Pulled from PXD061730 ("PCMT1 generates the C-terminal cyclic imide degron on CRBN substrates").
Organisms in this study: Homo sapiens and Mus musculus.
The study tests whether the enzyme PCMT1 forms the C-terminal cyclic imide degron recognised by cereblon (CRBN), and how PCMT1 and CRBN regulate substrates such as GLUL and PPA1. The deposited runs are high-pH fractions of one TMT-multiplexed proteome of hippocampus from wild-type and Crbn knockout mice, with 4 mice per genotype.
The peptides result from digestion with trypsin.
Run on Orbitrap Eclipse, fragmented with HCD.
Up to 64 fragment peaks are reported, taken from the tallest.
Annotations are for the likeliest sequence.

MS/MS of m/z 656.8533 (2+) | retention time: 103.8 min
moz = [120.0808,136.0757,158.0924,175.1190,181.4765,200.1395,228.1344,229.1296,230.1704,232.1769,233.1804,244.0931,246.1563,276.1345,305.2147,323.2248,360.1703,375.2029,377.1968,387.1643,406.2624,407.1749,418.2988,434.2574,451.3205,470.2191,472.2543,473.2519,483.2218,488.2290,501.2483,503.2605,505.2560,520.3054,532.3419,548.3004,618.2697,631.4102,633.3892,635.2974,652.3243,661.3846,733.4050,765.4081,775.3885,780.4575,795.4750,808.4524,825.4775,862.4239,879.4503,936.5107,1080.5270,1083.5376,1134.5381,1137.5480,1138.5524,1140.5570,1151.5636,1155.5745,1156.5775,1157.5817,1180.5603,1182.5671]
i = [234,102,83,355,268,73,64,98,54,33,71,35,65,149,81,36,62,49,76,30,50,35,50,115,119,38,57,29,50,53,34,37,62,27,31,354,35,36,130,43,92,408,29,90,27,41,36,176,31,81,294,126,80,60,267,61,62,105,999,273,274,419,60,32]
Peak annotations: imm F (120.0808), y1-NH3 (158.0924), y1 (175.1190), int NI-CO (200.1395), int NI (228.1344), y2-NH3 (229.1296), y2 (246.1563), int FQ (276.1345), whole tag (305.2147), y3-NH3 (360.1703), int NIF (375.2029), y3 (377.1968), a1 (406.2624), int FQM (407.1749), b1 (434.2574), y4-NH3 (488.2290), int NIFQ (503.2605), y4 (505.2560), a2 (520.3054), b2 (548.3004), a3 (633.3892), y5-NH3 (635.2974), y5 (652.3243), b3 (661.3846), y6 (765.4081), a4 (780.4575), b4 (808.4524), y7-NH3 (862.4239), y7 (879.4503), b5 (936.5107)
Rank 1: (+304.21)-ENIFQMAR
Posterior probability: 99%
Modified residues: a TMTpro tag on the N-terminus
Theoretical neutral mass: 1311.6930 Da
Explained intensity: 48%
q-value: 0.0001
Precursor neutral mass: 1311.692 Da
Order not shown by the fragments: none